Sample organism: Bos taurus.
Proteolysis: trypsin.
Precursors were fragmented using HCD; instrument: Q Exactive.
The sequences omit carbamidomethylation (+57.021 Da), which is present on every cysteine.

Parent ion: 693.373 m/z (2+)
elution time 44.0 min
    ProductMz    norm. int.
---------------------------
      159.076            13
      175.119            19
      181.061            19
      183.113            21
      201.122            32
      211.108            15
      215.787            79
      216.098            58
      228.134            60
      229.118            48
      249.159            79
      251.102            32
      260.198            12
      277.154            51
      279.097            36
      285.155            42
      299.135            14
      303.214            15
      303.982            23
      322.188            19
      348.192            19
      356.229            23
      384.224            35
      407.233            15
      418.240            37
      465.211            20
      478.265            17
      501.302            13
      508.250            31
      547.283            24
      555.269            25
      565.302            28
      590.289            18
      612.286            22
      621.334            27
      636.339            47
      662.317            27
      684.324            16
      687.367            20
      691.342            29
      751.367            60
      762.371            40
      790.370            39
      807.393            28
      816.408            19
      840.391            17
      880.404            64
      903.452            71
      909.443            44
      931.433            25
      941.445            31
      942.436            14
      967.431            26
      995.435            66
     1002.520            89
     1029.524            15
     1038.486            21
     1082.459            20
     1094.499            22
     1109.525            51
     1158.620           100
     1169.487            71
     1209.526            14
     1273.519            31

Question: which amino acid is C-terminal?
Arginine [R].

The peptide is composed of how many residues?
Residue count: 13.

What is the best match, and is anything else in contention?
VQGVVLQDGSEVR [99%]

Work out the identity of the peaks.
  1158.620 y11
  1002.520 y9
  903.452 y8
  228.134 b2
  285.155 b3
  790.370 y7
  384.224 b4
  547.283 y5
  356.229 a4
  175.119 y1
  211.108 b2-NH3
Likely interfering peptide: SQSDCGELGEFR, charge 2, m/z 692.79; its peaks: b2 216.098, y2 322.188, y4 508.250, y5 621.334, y7 807.393, y8 967.431, y9 1082.459, y10 1169.487